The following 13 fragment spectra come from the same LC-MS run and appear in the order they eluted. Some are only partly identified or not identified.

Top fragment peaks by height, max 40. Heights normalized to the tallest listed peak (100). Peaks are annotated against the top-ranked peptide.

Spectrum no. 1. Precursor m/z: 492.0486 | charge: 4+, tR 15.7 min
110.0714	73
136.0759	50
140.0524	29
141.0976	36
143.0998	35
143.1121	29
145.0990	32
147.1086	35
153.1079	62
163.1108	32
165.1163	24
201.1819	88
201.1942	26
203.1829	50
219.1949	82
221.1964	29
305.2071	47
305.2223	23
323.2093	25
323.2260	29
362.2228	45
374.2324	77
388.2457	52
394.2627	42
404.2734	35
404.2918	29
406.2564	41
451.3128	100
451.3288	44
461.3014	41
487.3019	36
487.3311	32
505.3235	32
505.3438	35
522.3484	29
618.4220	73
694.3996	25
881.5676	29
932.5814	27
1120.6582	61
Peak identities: 1120.6582 is y7, 374.2324 is y7+++, 406.2564 is b1, 505.3235 is b2, 618.4220 is b3, 932.5814 is b6
Proposed sequence: (itraq8)-TVLVQSTVEK(itraq8)PR (90%)
Modified residues: an iTRAQ 8-plex tag on the N-terminus and an iTRAQ 8-plex tag on K10; Molecular formula: C73[13C]14H153N23[15N]2O25; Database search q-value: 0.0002

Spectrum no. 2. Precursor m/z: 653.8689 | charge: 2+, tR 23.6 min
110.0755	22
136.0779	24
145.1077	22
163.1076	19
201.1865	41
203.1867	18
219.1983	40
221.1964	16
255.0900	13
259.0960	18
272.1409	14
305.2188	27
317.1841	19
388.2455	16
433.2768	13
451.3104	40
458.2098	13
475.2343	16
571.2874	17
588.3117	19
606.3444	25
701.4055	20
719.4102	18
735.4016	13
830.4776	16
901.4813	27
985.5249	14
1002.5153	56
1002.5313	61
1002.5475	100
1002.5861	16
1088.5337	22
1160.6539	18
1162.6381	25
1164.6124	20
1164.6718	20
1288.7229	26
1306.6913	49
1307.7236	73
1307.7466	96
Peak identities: 475.2343 is y4, 588.3117 is y5, 701.4055 is y6, 901.4813 is y8, 606.3444 is b3, 719.4102 is b4, 458.2098 is y4-NH3, 571.2874 is y5-NH3
Proposed sequence: (itraq8)-TAEIIWGGR (90%)
Modified residues: an iTRAQ 8-plex tag on the N-terminus; Molecular formula: C52[13C]7H95N16[15N]O16; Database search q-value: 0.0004

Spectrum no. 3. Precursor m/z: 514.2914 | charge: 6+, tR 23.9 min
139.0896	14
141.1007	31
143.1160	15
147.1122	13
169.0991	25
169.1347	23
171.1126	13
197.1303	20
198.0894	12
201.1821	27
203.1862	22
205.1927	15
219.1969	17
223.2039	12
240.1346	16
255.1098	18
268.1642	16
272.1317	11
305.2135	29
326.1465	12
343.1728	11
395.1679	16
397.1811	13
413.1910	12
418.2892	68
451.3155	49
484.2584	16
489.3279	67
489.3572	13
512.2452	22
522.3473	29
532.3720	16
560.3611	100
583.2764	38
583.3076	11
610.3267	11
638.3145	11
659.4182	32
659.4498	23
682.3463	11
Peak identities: 451.3155 is y1, 522.3473 is y2, 418.2892 is b1, 489.3279 is b2, 560.3611 is b3, 659.4182 is b4, 532.3720 is a3, 268.1642 is internal-AVP
Proposed sequence: (itraq8)-LAAVPSGGGGVAVAAAPVAGGGGAAPAAEAK(itraq8) (60%); or other (40%)

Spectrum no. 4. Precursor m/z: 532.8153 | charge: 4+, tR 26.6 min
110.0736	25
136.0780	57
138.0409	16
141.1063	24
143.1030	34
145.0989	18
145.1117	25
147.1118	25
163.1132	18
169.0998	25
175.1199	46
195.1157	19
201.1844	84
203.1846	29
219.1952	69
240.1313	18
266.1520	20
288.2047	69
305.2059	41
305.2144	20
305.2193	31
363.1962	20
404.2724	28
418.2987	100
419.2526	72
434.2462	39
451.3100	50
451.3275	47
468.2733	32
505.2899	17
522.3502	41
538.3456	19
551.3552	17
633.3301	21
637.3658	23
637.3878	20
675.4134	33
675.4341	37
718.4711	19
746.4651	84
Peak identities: 451.3100 is y1, 522.3502 is y2, 637.3878 is y3, 418.2987 is b1, 675.4341 is b4, 746.4651 is b5, 718.4711 is a5, 240.1313 is internal-PAA
Proposed sequence: (itraq8)-LLSGAPPPAAAGALDAK(itraq8) (90%)
Modified residues: an iTRAQ 8-plex tag on the N-terminus and an iTRAQ 8-plex tag on K17; Molecular formula: C82[13C]14H162N24[15N]2O27; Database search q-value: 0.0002

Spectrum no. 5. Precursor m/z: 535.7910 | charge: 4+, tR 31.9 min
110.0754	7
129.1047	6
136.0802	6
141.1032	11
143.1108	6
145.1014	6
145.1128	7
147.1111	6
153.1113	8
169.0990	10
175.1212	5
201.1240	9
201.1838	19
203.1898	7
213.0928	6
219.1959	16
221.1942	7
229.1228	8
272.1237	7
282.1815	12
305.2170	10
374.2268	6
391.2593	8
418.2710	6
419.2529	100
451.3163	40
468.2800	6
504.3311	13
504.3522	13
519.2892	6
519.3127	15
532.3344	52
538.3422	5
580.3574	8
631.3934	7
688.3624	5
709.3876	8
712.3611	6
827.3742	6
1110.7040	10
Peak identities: 451.3163 is y1, 580.3574 is y2, 419.2529 is b1, 532.3344 is b2, 391.2593 is a1, 504.3522 is a2, 272.1237 is internal-GVD
Proposed sequence: (itraq8)-NIVESGVDLAEEEK(itraq8) (90%)
Modified residues: an iTRAQ 8-plex tag on the N-terminus and an iTRAQ 8-plex tag on K14; Molecular formula: C78[13C]14H154N22[15N]2O33; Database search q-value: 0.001; Taxon: Arachis hypogaea

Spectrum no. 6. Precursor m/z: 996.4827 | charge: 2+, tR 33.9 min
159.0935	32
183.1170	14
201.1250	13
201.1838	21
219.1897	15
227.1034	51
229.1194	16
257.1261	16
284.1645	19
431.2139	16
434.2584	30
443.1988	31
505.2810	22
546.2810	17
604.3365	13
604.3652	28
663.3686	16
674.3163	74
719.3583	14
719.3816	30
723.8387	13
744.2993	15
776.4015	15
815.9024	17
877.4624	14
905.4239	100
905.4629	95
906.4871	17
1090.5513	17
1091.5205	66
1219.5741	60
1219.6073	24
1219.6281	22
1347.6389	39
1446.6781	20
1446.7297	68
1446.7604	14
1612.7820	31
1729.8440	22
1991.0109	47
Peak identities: 546.2810 is y5, 434.2584 is b1, 604.3652 is b3, 719.3816 is b4, 776.4015 is b5, 905.4629 is b6, 1091.5205 is b7, 1219.5741 is b8, 1347.6389 is b9, 1446.7297 is b10, 227.1034 is y2-H2O, 1729.8440 is b13-H2O, 877.4624 is a6, 201.1250 is internal-VT, 229.1194 is internal-VE, 257.1261 is internal-QQ, 431.2139 is internal-TTVE, 159.0935 is imm. W
Proposed sequence: (itraq8)-EAVDGEWQQVTTVEP (99%)
Modified residues: an iTRAQ 8-plex tag on the N-terminus; Molecular formula: C80[13C]7H134N21[15N]O31; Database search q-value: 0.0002

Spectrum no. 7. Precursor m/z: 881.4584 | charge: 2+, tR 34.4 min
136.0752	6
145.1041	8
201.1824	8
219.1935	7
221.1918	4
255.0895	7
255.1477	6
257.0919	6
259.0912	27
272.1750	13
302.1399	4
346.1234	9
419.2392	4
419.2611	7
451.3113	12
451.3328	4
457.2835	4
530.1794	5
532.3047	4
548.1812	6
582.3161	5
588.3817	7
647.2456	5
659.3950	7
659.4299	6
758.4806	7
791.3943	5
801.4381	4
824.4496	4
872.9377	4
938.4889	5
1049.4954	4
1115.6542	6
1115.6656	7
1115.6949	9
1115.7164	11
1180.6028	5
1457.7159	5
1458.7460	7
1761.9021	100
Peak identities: 272.1750 is y2, 791.3943 is y6, 938.4889 is y7, 1180.6028 is y9, 419.2611 is b1, 582.3161 is b2, 824.4496 is b4, 255.1477 is y2-NH3, 1049.4954 is y8-H2O, 872.9377 is precursor-NH3++, 136.0752 is imm. Y
Proposed sequence: (itraq8)-NYLEFNLYEPR (90%)
Modified residues: an iTRAQ 8-plex tag on the N-terminus; Molecular formula: C75[13C]7H120N19[15N]O23; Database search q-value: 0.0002; Taxon: Arachis hypogaea

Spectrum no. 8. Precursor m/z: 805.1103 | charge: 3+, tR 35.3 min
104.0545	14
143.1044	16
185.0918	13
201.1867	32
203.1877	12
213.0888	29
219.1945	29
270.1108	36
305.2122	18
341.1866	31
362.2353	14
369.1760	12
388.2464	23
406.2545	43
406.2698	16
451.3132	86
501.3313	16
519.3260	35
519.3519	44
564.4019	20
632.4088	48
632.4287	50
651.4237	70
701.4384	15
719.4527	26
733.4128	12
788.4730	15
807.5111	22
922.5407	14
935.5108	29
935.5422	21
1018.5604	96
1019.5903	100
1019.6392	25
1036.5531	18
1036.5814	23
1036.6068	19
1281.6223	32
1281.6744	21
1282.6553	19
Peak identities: 451.3132 is y1, 564.4019 is y2, 651.4237 is y3, 807.5111 is y5, 922.5407 is y6, 1019.5903 is y7, 406.2545 is b1, 519.3519 is b2, 632.4287 is b3, 719.4527 is b4, 935.5422 is b6, 1036.5814 is b7, 1281.6744 is b9, 501.3313 is b2-H2O, 701.4384 is b4-H2O, 788.4730 is b5-H2O, 1018.5604 is b7-H2O, 369.1760 is internal-PDGV, 104.0545 is imm. M
Proposed sequence: (itraq8)-TILSSETMNIPDGVSIK(itraq8) (99%)
Modified residues: an iTRAQ 8-plex tag on the N-terminus and an iTRAQ 8-plex tag on K17; Molecular formula: C91[13C]14H181N25[15N]2O34S; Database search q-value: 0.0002; Taxon: Arachis hypogaea

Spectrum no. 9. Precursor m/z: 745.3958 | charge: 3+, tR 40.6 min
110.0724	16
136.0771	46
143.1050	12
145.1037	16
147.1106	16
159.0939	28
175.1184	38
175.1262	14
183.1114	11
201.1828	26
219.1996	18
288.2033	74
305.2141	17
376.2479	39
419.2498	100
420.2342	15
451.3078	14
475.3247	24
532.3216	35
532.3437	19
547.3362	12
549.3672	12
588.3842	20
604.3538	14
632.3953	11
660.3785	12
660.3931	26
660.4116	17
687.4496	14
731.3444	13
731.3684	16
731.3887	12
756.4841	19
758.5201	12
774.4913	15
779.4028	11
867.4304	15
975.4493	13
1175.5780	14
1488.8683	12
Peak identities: 175.1184 is y1, 731.3684 is y7, 975.4493 is y9, 376.2479 is b1, 475.3247 is b2, 774.4913 is b5, 756.4841 is b5-H2O, 159.0939 is imm. W, 305.2141 is tag ion
Proposed sequence: (itraq8)-AVIVSWVTVDEPGSSEVR (90%)
Modified residues: an iTRAQ 8-plex tag on the N-terminus; Molecular formula: C92[13C]7H160N25[15N]O32; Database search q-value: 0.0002; Taxon: Arachis hypogaea

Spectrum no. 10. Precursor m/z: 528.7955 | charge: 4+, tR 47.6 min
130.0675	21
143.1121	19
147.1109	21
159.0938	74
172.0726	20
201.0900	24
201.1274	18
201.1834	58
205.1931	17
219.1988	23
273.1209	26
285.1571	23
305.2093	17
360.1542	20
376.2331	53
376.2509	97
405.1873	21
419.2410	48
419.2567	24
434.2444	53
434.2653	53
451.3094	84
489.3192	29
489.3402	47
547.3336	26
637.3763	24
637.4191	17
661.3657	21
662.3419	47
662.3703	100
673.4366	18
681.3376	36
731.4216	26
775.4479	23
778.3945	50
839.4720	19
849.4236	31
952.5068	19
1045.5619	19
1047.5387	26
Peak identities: 451.3094 is y1, 839.4720 is y4, 547.3336 is b2, 662.3703 is b3, 775.4479 is b4, 273.1209 is internal-TGN, 285.1571 is internal-GNL, 159.0938 is imm. W, 305.2093 is tag ion
Proposed sequence: (itraq8)-ELDLTGNLLSDWK(itraq8) (75%); or other (25%)

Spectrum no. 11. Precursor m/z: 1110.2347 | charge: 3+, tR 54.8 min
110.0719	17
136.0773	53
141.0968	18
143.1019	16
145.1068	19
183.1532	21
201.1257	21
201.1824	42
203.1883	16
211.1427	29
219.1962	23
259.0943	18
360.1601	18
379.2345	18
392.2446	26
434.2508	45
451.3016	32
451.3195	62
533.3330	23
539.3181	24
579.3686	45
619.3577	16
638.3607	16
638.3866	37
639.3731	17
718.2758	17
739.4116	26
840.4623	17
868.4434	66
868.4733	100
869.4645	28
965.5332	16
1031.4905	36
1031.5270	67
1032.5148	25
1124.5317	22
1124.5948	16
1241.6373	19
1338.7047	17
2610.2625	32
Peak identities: 451.3195 is y1, 434.2508 is b1, 533.3330 is b2, 1124.5948 is b7, 1338.7047 is b9, 110.0719 is imm. H, 136.0773 is imm. Y
Proposed sequence: (itraq8)-EVFESLDLTGYDLNVDLLDVHADK(itraq8) (60%); or other (40%)

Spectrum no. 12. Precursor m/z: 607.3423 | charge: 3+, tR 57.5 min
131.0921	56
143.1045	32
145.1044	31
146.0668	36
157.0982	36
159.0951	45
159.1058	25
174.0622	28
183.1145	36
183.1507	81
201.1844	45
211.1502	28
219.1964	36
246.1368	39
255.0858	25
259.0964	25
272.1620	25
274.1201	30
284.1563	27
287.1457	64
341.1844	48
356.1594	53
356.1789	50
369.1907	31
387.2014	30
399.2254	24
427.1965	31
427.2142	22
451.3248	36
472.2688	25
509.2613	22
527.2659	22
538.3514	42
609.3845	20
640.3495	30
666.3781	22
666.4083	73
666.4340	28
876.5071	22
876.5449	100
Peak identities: 451.3248 is y1, 538.3514 is y2, 609.3845 is y3, 666.4083 is y4, 876.5449 is y6, 287.1457 is b2, 356.1594 is b3-H2O, 427.1965 is b4-H2O, 272.1620 is internal-ISA, 369.1907 is internal-LSW-H2O, 387.2014 is internal-LSW
Proposed sequence: (ac)-MISALSWIPIGASK(itraq8) (45%); or (ac)-MISAISWIPIGASK(itraq8) (45%)
The sequence fits with Ile and with Leu.

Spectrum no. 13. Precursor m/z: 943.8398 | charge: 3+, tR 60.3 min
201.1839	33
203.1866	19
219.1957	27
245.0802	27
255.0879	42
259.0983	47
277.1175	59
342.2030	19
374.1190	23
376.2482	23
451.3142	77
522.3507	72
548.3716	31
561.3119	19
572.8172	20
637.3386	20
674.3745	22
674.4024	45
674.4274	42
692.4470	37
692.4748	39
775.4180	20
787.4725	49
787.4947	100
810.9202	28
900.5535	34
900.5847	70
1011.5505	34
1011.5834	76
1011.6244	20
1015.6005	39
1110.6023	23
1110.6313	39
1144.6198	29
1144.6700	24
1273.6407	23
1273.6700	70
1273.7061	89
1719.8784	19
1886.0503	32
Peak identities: 451.3142 is y1, 522.3507 is y2, 692.4470 is y4, 1011.5834 is y7, 1110.6313 is y8, 376.2482 is b1, 674.4024 is b4, 787.4947 is b5, 900.5847 is b6, 1015.6005 is b7, 1144.6700 is b8, 1273.7061 is b9, 1719.8784 is b13, 277.1175 is internal-EF, 374.1190 is internal-DEE
Proposed sequence: (itraq8)-AANILLDEEFEAVVGDFGLAK(itraq8) (99%)
Modified residues: an iTRAQ 8-plex tag on the N-terminus and an iTRAQ 8-plex tag on K21; Molecular formula: C115[13C]14H205N29[15N]2O39; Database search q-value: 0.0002

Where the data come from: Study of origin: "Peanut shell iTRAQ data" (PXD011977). This one is from Arachis hypogaea. Sample details: run type: fraction series; material: shell; extract: high-pH reversed-phase peptide fraction; itraq channels: mixed treatment conditions. The digest was prepared with trypsin. The data come from TripleTOF 5600.